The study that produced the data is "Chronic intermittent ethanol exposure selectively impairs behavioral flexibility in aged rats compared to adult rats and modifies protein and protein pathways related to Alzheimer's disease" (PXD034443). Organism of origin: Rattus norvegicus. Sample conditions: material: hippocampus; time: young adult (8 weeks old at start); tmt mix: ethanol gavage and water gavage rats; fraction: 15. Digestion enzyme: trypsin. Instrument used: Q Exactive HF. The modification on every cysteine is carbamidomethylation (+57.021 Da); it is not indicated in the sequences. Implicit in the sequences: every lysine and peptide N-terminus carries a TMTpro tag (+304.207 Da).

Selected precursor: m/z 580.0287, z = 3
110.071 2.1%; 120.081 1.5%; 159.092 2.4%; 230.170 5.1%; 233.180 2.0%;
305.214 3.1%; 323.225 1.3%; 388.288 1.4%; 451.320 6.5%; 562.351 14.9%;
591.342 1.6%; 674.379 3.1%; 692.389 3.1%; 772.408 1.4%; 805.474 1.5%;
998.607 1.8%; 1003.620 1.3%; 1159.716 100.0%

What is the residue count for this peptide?
10 residues in total.

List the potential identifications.
SAQTILQLQK
Confidence: confident

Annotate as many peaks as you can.
y1+ +K 451.320
b3+ +SAQ 591.342
b4+ +T 692.389
b5+ +I 805.474
y2-NH3+ 562.351
b4-H2O+ 674.379
intact tag 305.214

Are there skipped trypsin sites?
No, none.